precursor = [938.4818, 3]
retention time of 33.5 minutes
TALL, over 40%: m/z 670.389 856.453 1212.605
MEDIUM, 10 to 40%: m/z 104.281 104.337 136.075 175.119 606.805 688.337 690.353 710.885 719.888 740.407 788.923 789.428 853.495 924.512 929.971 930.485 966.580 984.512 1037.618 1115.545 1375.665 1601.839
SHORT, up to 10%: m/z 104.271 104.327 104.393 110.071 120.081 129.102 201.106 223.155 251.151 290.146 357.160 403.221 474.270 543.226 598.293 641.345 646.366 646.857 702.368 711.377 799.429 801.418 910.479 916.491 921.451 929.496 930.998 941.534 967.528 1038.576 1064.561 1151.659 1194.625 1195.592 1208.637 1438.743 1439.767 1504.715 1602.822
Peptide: HLKFDVILANGTEYPMQGEPVAIDR
Confidence: low
Lower-ranked matches: HIKFDVILANGTEYPMQGEPVAIDR [low]
The I/L forms fit the peaks equally well.
Neutral mass: 2812.424 Da
Peaks accounted for under the best match: 1212.605: y11, 856.453: y8, 670.389: y6, 606.805: y11^2, 984.512: y9, 853.495: b7, 688.337: y12^2, 719.888: b13^2, 175.119: y1, 1375.665: y12, 966.580: b8, 710.885: b13-H2O^2, 1115.545: y10, 1037.618: b9, 136.075: imm(Y), 1601.839: b14, 740.407: b6, 357.160: int(PMQ), 711.377: b13-NH3^2, 474.270: y4, 251.151: b2, 543.226: int(PMQGE), 290.146: y2, 646.366: b12-H2O^2, 110.071: imm(H), 1195.592: y11-NH3, 1504.715: y13, 641.345: b5, 801.418: b14^2, 223.155: a2, 1151.659: b10, 799.429: y7, 598.293: y11-NH3^2, 646.857: b12-NH3^2, 120.081: imm(F)

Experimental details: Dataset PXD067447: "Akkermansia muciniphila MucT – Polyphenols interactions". Taxonomy: Akkermansia muciniphila ATCC BAA-835. Experimental condition: strain: MucT (ATCC BAA-835); material: cells; medium: basal medium; treatment: vehicle control; time: 12 h. The enzyme used for digestion was trypsin. Instrument: Orbitrap Exploris 480 (fragmentation by HCD).